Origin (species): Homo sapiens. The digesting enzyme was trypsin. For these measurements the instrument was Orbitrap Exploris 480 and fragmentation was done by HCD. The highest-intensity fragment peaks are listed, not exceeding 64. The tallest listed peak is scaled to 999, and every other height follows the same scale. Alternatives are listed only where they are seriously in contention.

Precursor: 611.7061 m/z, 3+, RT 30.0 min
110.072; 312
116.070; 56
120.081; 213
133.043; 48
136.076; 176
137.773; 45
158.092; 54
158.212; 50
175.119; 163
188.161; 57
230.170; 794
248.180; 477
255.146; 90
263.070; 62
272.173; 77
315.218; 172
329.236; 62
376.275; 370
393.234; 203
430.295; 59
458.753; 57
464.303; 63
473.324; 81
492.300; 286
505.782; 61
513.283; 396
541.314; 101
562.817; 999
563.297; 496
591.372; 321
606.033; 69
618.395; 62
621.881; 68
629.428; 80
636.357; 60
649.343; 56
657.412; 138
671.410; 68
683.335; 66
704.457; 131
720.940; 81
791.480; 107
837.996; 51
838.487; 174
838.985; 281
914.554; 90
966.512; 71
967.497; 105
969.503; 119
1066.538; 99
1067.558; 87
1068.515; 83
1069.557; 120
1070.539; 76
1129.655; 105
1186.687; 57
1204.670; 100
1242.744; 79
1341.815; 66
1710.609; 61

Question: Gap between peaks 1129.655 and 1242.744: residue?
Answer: The observed gap, 113.089, agrees with the residue mass of leucine or isoleucine (L/I), 113.084.

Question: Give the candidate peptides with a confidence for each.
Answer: [+229.1629]-YVVISQGLDK[+229.1629]PR
Est. probability: 0.99

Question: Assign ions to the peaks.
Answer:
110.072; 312 unknown
116.070; 56 unknown
120.081; 213 unknown
133.043; 48 unknown
136.076; 176 imm Y
137.773; 45 unknown
158.092; 54 y1-NH3
158.212; 50 unknown
175.119; 163 y1
188.161; 57 unknown
230.170; 794 tag ion
248.180; 477 unknown
255.146; 90 y2-NH3
263.070; 62 unknown
272.173; 77 y2
315.218; 172 y3++
329.236; 62 unknown
376.275; 370 unknown
393.234; 203 b1
430.295; 59 unknown
458.753; 57 unknown
464.303; 63 a2
473.324; 81 unknown
492.300; 286 b2
505.782; 61 unknown
513.283; 396 unknown
541.314; 101 unknown
562.817; 999 unknown
563.297; 496 unknown
591.372; 321 b3
606.033; 69 precursor-NH3+++
618.395; 62 unknown
621.881; 68 y9++
629.428; 80 y3
636.357; 60 unknown
649.343; 56 unknown
657.412; 138 unknown
671.410; 68 y10++
683.335; 66 unknown
704.457; 131 b4
720.940; 81 y11++
791.480; 107 b5
837.996; 51 unknown
838.487; 174 unknown
838.985; 281 unknown
914.554; 90 y6
966.512; 71 unknown
967.497; 105 unknown
969.503; 119 unknown
1066.538; 99 unknown
1067.558; 87 unknown
1068.515; 83 unknown
1069.557; 120 unknown
1070.539; 76 unknown
1129.655; 105 y8
1186.687; 57 b9-H2O
1204.670; 100 b9
1242.744; 79 y9
1341.815; 66 y10
1710.609; 61 unknown

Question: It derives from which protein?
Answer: Prolow-density lipoprotein receptor-related protein 1 (LRP1, Q07954), residues 2000 to 2011.